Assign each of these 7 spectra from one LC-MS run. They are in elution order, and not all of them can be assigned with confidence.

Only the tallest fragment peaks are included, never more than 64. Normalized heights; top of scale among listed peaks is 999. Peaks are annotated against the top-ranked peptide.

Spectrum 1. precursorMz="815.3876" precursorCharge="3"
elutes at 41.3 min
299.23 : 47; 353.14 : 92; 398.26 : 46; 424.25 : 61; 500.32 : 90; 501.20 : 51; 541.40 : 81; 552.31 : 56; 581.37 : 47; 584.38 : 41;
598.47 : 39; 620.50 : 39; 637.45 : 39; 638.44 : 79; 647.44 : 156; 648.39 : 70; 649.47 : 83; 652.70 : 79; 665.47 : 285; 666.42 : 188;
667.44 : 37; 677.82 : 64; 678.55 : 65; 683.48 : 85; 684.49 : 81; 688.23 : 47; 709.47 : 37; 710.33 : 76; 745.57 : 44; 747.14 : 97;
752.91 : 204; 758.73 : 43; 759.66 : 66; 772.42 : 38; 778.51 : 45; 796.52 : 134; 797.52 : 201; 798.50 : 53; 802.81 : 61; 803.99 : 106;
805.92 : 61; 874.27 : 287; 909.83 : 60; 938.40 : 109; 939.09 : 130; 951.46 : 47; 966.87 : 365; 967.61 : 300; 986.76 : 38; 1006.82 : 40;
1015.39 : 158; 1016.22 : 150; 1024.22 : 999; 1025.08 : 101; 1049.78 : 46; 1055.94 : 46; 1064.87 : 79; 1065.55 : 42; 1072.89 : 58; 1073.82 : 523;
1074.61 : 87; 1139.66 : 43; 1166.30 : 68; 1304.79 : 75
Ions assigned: b3+ at 299.23, b4+ at 398.26, a6+ at 541.40, b6-NH3+ at 552.31, b11++ at 581.37, y11++ at 677.82, y6+ at 745.57, y19-H2O+++ at 752.91, y12++ at 759.66, y15++ at 938.40, y16++ at 966.87, y17++ at 1024.22, y18++ at 1073.82, y20++ at 1166.30
Peptide call: LGQVNGETQYALDYFKQ(+0.98)ESPR
How sure: very likely
Runners-up: LGQVNGETQ(+0.98)YALDYFKQESPR [long shot]
Precursor mass error: -10.1 ppm; Matched intensity: 38%; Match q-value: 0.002; Order taken from the database: G2-Q3, E7-Q9, L12-F15, K16-R21

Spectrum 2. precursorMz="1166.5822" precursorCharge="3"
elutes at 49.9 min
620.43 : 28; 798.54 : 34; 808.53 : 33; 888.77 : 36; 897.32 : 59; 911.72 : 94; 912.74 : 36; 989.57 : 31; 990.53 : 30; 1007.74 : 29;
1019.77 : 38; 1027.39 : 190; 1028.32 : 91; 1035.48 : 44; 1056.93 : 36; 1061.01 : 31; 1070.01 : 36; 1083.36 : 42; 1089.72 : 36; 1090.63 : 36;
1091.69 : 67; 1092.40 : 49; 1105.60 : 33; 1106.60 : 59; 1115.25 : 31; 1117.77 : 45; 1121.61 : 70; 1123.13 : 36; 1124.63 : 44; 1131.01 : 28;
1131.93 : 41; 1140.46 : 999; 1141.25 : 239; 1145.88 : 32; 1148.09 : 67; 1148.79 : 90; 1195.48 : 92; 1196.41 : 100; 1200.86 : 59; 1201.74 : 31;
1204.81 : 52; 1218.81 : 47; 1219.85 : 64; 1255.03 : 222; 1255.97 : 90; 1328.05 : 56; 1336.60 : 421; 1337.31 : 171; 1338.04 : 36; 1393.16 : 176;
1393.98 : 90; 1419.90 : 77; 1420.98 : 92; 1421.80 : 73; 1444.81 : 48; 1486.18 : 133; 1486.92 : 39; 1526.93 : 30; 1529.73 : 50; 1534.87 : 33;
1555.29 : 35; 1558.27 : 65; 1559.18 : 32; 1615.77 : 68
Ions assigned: b9+ at 989.57, y18++ at 1027.39, y20++ at 1140.46, y21-H2O++ at 1195.48, y21-NH3++ at 1196.41, y21++ at 1204.81, y22++ at 1255.03, y23++ at 1336.60, y24++ at 1393.16, b13+ at 1444.81, y25++ at 1486.18, b27++ at 1526.93, y26++ at 1529.73, b28++ at 1555.29, y27++ at 1558.27, y28++ at 1615.77
Peptide call: GPIDGSWIYTQPEPYNIN(+0.98)GETVQVYKTGITR
How sure: toss-up
Runners-up: GPIDGSWIYTQPEPYNINGETVQ(+0.98)VYKTGITR [long shot]; GPIDGSWIYTQPEPYN(+0.98)INGETVQVYKTGITR [long shot]

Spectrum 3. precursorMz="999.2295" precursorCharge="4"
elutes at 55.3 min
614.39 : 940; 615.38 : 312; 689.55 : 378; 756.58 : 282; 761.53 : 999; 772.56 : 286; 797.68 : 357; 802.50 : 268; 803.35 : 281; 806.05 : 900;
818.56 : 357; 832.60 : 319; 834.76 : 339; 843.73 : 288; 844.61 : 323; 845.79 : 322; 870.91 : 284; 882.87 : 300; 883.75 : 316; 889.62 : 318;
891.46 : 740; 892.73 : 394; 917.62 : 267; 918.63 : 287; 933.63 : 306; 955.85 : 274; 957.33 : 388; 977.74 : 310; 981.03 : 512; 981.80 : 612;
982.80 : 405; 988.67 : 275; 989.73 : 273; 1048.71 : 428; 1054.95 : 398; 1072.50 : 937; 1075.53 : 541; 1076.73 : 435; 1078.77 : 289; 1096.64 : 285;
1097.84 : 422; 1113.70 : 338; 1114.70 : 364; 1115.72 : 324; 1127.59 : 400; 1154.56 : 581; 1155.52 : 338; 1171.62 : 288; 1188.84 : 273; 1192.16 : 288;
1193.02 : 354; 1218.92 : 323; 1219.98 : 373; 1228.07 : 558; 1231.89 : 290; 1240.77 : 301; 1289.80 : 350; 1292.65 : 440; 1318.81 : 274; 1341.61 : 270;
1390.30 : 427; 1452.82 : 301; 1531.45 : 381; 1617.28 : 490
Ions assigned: y5+ at 614.39, y5+ 13C at 615.38, b12++ at 756.58, y6+ at 761.53, b13++ at 806.05, y7+ at 832.60, y8+ at 933.63, y19++ or y9-H2O+ at 1078.77, y9+ at 1096.64, b19++ at 1113.70, y21++ at 1192.16, b21++ at 1228.07, b23++ at 1341.61
Peptide call: QFPEEYTKNLFNVPETSSNLDINSEYTAFPVENR as its M+1 isotope
How sure: toss-up
Runners-up: Q(+0.98)FPEEYTKNLFNVPETSSNLDINSEYTAFPVENR [long shot]; QFPEEYTKNLFNVPETSSN(+0.98)LDINSEYTAFPVENR [long shot]

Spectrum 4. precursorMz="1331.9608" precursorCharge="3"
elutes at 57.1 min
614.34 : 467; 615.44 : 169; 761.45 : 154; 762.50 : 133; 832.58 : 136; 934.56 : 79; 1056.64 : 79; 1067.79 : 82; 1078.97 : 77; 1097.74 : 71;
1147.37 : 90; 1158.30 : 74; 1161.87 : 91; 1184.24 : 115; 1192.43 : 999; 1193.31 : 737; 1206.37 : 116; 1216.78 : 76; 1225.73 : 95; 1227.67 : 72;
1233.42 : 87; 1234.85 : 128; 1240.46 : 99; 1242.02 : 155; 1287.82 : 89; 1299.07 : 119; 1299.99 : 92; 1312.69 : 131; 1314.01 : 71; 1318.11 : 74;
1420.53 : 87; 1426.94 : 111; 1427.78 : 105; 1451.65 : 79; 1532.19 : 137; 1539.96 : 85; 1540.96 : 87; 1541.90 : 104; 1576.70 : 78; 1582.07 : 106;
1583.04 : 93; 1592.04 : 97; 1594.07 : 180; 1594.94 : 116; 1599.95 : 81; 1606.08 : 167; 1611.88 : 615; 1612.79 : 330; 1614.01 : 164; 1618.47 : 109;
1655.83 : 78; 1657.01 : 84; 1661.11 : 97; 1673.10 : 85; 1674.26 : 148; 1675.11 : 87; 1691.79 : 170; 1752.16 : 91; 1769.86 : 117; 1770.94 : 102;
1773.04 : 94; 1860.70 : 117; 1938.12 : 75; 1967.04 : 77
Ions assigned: y5+ at 614.34, y5+ 13C at 615.44, y6+ at 761.45, y7+ at 832.58, b18++ at 1056.64, y28+++ at 1067.79, y21++ at 1192.43, y10+ at 1225.73, b21++ at 1227.67, y32+++ at 1240.46, y22++ at 1242.02, y23++ at 1299.07, y11+ at 1312.69, b27++ at 1582.07, y28-H2O++ at 1592.04, y14+ at 1655.83, y14+ 13C at 1657.01, b16+ at 1938.12
Peptide call: QFPEEYTKNLFNVPETSSNLDIN(+0.98)SEYTAFPVENR
How sure: toss-up
Runners-up: Q(+0.98)FPEEYTKNLFNVPETSSNLDINSEYTAFPVENR [long shot]; QFPEEYTKNLFNVPETSSNLDINSEYTAFPVENR as its M+1 isotope [long shot]; QFPEEYTKNLFN(+0.98)VPETSSNLDINSEYTAFPVENR [long shot]

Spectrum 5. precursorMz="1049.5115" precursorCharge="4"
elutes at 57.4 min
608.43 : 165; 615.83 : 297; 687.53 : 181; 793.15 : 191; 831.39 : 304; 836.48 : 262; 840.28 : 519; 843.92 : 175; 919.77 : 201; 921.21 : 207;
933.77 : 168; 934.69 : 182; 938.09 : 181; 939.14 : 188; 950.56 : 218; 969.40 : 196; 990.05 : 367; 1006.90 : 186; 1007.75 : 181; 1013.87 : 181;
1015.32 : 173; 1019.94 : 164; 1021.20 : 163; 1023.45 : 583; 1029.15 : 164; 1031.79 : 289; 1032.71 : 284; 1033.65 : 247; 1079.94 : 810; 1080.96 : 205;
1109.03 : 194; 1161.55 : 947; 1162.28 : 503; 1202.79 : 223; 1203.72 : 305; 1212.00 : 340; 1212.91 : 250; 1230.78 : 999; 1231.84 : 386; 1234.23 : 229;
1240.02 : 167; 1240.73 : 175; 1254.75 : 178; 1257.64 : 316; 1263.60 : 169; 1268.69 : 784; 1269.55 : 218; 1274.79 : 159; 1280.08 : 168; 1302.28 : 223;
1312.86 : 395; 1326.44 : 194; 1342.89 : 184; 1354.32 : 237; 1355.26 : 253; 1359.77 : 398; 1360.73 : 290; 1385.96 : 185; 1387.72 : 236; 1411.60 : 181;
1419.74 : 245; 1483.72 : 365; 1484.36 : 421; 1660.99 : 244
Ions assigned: y5+ at 608.43, y7+ at 836.48, b18++ at 1023.45, b19++ at 1079.94, b20++ at 1161.55, b21++ at 1212.00, y11+ at 1230.78, y11+ 13C at 1231.84, b34+++ at 1263.60, b22++ at 1268.69, b24++ or y24-H2O++ at 1354.32, y12+ at 1359.77, y12+ 13C at 1360.73
Peptide call: KGLEPVEPREDYGIAEN(+0.98)FLYTLNGEEPSPIEVEAFNK
How sure: long shot
Runners-up: KGLEPVEPR(+0.98)EDYGIAENFLYTLNGEEPSPIEVEAFNK [long shot]

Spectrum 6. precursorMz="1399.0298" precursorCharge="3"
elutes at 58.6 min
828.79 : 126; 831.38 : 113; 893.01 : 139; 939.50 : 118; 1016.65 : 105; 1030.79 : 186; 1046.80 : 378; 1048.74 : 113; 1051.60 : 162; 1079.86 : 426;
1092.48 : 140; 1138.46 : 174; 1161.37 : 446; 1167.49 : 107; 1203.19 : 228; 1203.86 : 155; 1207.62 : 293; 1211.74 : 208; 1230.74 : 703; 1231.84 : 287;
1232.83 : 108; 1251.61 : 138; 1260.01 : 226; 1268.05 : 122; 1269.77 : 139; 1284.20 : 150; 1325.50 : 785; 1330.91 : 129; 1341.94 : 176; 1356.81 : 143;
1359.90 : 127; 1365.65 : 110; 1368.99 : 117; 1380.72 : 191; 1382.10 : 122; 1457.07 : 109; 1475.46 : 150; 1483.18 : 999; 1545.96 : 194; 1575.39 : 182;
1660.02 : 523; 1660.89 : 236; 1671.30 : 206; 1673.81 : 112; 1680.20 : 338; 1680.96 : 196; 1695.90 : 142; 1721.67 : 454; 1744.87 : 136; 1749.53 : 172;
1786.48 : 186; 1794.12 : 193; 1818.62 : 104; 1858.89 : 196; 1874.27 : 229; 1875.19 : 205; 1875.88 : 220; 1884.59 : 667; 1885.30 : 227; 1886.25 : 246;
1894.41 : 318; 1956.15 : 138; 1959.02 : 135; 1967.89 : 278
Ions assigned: y9+ at 1046.80, b19++ at 1079.86, b20++ at 1161.37, b21++ at 1211.74, y11+ at 1230.74, y11+ 13C at 1231.84, b23++ at 1325.50, y36+++ at 1356.81, y12+ at 1359.90, b26++ at 1483.18, y14+ at 1545.96, b28++ at 1575.39, b30++ at 1680.20, y30++ at 1721.67, b31++ at 1744.87, y31++ at 1786.48, y33++ at 1884.59, b34++ at 1894.41
Peptide call: KGLEPVEPREDYGIAENFLYTLN(+0.98)GEEPSPIEVEAFNK
How sure: very likely
Precursor mass error: +8.5 ppm; Matched intensity: 47%; Order taken from the database: G2-E4, P5-V6, P8-L19, L22-N23, G24-E25, P27-S28, P29-I30, V32-A34, F35-K37

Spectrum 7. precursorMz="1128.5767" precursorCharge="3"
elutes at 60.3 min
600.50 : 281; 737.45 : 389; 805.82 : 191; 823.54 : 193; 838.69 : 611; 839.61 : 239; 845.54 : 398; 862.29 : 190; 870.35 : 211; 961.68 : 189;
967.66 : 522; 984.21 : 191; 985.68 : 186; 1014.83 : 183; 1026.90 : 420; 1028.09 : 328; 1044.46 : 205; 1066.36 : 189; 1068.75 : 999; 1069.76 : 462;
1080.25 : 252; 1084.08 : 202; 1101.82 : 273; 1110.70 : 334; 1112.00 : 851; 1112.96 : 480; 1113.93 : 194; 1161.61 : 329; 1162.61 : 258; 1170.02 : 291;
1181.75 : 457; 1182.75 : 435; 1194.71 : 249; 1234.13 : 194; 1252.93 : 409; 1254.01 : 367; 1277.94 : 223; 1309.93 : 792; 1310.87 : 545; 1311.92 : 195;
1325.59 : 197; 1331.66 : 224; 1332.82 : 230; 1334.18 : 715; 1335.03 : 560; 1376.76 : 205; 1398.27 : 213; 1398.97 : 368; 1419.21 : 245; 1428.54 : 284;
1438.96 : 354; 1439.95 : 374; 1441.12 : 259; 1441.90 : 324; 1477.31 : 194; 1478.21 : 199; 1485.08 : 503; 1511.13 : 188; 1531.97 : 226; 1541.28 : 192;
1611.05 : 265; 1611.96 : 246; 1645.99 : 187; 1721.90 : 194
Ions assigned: y5+ at 600.50, y6+ at 737.45, y7+ at 838.69, y7+ 13C at 839.61, y27+++ at 961.68, y8+ at 967.66, y28+++ at 985.68, y9+ at 1068.75, y9+ 13C at 1069.76, y20++ at 1084.08, b11+ at 1161.61, b11+ 13C at 1162.61, y22++ at 1170.02, y10+ at 1181.75, y23++ at 1234.13, y11+ at 1252.93, y11+ 13C at 1254.01, y12+ at 1309.93, y12+ 13C at 1310.87, b13+ at 1331.66, b13+ 13C at 1332.82, y25++ at 1334.18, y26++ at 1398.27, b28++ at 1428.54, y13+ at 1438.96, y13+ 13C at 1439.95, y27++ at 1441.90, y28++ at 1477.31, b29++ at 1485.08, b15+ at 1531.97, b30++ at 1541.28, y15+ at 1611.05, y15+ 13C at 1611.96
Peptide call: GLEMASKNSQDGISLIQ(+0.98)TAEGALTETHAILQR
How sure: very likely
Precursor mass error: +1.3 ppm; Matched intensity: 58%; Order taken from the database: G1-M4, N8-S9, S14-L15, I16-Q17, T18-A19, Q31-R32

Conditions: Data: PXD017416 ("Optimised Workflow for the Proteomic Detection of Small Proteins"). Organism of origin: Bacillus subtilis subsp. subtilis str. 168. The sample: strain: 168 trp+; material: cells (intracellular proteins); extract: Arg-C digest; method: LTQ Orbitrap Elite, CID. Method used for fragmentation: CID. Fragment m/z values are accurate only to about 0.5.